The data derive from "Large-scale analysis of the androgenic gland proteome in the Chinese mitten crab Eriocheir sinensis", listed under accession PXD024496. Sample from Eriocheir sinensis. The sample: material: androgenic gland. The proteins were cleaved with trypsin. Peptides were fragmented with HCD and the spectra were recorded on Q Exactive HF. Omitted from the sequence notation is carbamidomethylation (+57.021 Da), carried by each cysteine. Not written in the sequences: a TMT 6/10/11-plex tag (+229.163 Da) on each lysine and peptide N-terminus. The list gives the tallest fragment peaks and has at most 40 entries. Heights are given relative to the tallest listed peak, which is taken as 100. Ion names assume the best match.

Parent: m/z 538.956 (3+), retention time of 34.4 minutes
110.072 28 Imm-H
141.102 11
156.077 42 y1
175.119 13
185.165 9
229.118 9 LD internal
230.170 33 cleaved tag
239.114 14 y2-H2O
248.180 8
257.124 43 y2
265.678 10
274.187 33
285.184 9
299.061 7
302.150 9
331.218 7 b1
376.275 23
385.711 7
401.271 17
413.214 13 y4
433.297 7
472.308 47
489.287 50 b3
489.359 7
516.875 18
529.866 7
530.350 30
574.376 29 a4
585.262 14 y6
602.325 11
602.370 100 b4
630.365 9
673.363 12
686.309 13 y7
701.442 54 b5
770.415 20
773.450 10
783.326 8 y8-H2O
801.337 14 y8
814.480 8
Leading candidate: TTGIVLDTGDGVTH
Reliability: 99%
Intensity explained: 58%
Bonds covered: 10 of 13
Protein: Skeletal muscle actin 1 (ActSK1, A0A0B5J9E4)
Protein positions: 149-162
Peptide ends: one end was not made by the enzyme
Residues the ladder does not order: T2-G3, G9-D10, G11-V12